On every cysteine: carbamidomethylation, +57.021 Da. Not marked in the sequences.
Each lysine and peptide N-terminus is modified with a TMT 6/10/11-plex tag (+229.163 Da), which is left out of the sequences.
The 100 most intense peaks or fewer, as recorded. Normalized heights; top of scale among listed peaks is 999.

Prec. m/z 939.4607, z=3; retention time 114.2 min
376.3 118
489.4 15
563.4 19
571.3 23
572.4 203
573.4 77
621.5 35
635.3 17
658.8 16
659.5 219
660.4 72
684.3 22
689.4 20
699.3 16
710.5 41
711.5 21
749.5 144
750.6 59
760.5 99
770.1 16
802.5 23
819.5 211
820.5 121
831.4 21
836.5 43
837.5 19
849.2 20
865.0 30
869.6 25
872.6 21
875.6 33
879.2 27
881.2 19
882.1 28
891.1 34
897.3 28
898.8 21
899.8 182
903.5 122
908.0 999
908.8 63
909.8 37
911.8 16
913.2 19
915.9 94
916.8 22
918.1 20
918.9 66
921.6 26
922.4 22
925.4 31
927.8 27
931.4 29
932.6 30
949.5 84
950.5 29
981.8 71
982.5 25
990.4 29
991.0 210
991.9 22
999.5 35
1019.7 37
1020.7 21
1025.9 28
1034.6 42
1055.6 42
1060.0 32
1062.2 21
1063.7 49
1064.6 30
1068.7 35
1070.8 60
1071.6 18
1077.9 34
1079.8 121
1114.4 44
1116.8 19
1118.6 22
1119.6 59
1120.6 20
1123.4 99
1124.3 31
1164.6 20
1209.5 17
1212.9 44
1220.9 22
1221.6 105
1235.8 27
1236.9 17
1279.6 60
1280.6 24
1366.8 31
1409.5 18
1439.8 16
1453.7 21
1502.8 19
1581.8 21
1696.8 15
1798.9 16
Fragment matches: 376.3 y_1 +K, 572.4 y_3 +PV, 659.5 y_4 +S, 819.5 y_5 +C, 932.6 y_6 +L, 1019.7 y_7 +S, 1235.8 y_9 +DT, 991.0 y_16²⁺, 1034.6 y_17²⁺ +S, 749.5 b_5, 836.5 b_6 +S, 949.5 b_7 +L, 1063.7 b_8 +N, 1164.6 b_9 +T, 1279.6 b_10 +D, 1366.8 b_11 +S, 1453.7 b_12 +S, 1581.8 b_13 +Q, 1696.8 b_14 +D, 899.8 b_15²⁺ +T, 999.5 b_17²⁺ +SL, 1079.8 b_18²⁺ +C, 1123.4 b_19²⁺ +S, 802.5 y_5-NH3, 760.5 y_12-H2O²⁺, 921.6 a_7, 573.4 y_3 13C, 660.4 y_4 13C, 750.6 b_5 13C, 820.5 y_5 13C, 837.5 b_6 13C, 950.5 b_7 13C, 1020.7 y_7 13C, 1064.6 b_8 13C, 1236.9 y_9 13C, 1280.6 b_10 13C
Interpretation: MSDSVSLNTDSSQDTSLCSPVK
Conf.: 99%
Mods: only the fixed ones | Calculated mass: 2815.3621 Da | Error: -0.7 ppm | Matched intensity: 47% | Bonds covered: 16 of 21 | From protein: Erbin (ERBIN, Q96RT1) | Organism: Homo sapiens | Stretches of unproven order: M1-V5, P20-V21

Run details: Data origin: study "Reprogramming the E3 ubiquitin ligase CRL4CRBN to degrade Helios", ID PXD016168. Organism: Homo sapiens. Recorded for this sample: run type: fraction series; strain: Jurkat; material: cells; health: T-cell acute lymphoblastic leukemia cell line; time: 4 hours; tmt channels: vehicle (DMSO) x3, ALV1 1 µM, ALV2 1 µM; fraction: 21. enzyme=trypsin. MS instrument: Orbitrap Fusion Lumos | fragmentation: CID. Fragments were measured at unit resolution, so match them within 0.5 m/z.